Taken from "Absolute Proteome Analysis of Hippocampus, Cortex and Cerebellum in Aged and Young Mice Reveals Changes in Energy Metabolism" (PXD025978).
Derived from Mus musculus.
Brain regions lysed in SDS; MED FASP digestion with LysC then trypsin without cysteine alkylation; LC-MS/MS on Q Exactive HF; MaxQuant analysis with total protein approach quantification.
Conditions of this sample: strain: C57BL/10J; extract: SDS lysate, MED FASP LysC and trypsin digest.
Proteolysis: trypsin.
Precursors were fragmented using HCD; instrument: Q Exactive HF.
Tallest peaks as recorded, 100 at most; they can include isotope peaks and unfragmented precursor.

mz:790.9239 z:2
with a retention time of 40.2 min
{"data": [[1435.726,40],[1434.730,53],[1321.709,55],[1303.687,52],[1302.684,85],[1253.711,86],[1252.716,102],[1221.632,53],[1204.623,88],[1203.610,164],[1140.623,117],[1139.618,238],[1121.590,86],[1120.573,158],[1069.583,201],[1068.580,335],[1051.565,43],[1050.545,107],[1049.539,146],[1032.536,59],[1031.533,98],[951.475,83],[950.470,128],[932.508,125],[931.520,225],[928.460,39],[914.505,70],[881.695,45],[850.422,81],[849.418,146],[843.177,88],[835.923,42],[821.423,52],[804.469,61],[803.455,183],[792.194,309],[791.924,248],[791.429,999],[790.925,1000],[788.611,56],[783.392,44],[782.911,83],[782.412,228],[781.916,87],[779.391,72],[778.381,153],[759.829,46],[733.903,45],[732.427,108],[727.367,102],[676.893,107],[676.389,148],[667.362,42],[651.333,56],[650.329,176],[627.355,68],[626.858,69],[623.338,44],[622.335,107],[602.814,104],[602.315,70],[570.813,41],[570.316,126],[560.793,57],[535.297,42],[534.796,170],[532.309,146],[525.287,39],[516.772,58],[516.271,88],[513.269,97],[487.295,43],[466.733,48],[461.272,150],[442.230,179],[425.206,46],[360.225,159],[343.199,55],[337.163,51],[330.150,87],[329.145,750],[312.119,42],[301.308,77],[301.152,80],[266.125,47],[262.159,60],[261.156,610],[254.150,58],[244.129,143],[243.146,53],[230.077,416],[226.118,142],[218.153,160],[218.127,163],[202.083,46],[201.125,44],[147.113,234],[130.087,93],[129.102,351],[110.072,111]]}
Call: NDVLAHQATVATVNK
Confidence: 0.99
Alternatives: -
Mass error: +0.9 ppm | Intensity explained: 87% | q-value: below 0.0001 | Organism: Mus musculus | Residues the ladder does not order: none
Peaks accounted for: imm(H) 110.072 | y1-H2O 129.102 | y1-NH3 130.087 | y1 147.113 | int. TV 201.125 | a2 202.083 | b2 230.077 | y2-H2O 243.146 | y2-NH3 244.129 | y2 261.156 | y2 isotope 262.159 | int. HQ 266.125 | a3 301.152 | b3-NH3 312.119 | b3 329.145 | b3 isotope 330.150 | int. AHQ 337.163 | y3-NH3 343.199 | y3 360.225 | b4-NH3 425.206 | b4 442.230 | y4 461.272 | b9-H2O^2 466.733 | b5 513.269 | b10-H2O^2 516.271 | b10-H2O^2 isotope 516.772 | y5 532.309 | y10^2 534.796 | y10^2 isotope 535.297 | b11^2 560.793 | y11^2 570.316 | y11^2 isotope 570.813 | b12-H2O^2 602.315 | b12-H2O^2 isotope 602.814 | a6 622.335 | a6 isotope 623.338 | y12^2 626.858 | y12^2 isotope 627.355 | b6 650.329 | b6 isotope 651.333 | y13^2 676.389 | y13^2 isotope 676.893 | y7 732.427 | y14^2 733.903 | b7 778.381 | b7 isotope 779.391 | parent-H2O^2 781.916 | parent-NH3^2 782.412 | parent-NH3^2 isotope 782.911 | parent^2 790.925 | parent^2 isotope 791.429 | parent^2 2nd isotope 791.924 | y8 803.455 | a8 821.423 | b8 849.418 | b8 isotope 850.422 | y9-NH3 914.505 | y9 931.520 | b9 950.470 | b9 isotope 951.475 | b10-H2O 1031.533 | b10-H2O isotope 1032.536 | b10 1049.539 | b10 isotope 1050.545 | y10-NH3 1051.565 | y10 1068.580 | y10 isotope 1069.583 | b11 1120.573 | y11 1139.618 | y11 isotope 1140.623 | b12-H2O 1203.610 | b12-H2O isotope 1204.623 | b12 1221.632 | y12 1252.716 | y12 isotope 1253.711 | b13-H2O 1302.684 | b13-H2O isotope 1303.687 | b14 1434.730 | b14 isotope 1435.726